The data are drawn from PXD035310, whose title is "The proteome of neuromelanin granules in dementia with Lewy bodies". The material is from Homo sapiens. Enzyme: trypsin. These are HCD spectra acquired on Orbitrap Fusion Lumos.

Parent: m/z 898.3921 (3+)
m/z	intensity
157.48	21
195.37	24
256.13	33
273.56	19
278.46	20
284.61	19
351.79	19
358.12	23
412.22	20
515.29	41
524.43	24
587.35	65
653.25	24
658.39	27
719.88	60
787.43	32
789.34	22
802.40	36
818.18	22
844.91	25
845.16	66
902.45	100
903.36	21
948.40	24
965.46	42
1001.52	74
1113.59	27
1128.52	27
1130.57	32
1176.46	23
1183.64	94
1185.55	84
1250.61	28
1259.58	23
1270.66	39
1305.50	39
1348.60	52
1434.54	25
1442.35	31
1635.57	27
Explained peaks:
587.35 → y5
658.39 → y6 +A
787.43 → y7 +E
902.45 → y8 +D
1001.52 → y9 +V
1130.57 → y10 +E
1259.58 → y11 +E
789.34 → b6
1176.46 → b9 +EEE
1305.50 → b10 +E
653.25 → b10²⁺
1434.54 → b11 +E
Candidates, best first:
- LEC(cam)KEEEEEEEEEVDEAGLELR: 0.90
Modified residues: carbamidomethylation on C3
Molecular formula: C109H173N27O50S
Monoisotopic mass: 2692.1545 Da
Precursor error: -0.0 ppm
Share of listed intensity explained: 34%
Cleavages seen: 10 of 21
Source protein: NAC-alpha domain-containing protein 1 (NACAD, O15069)
Precursor neutral mass: 2692.154 Da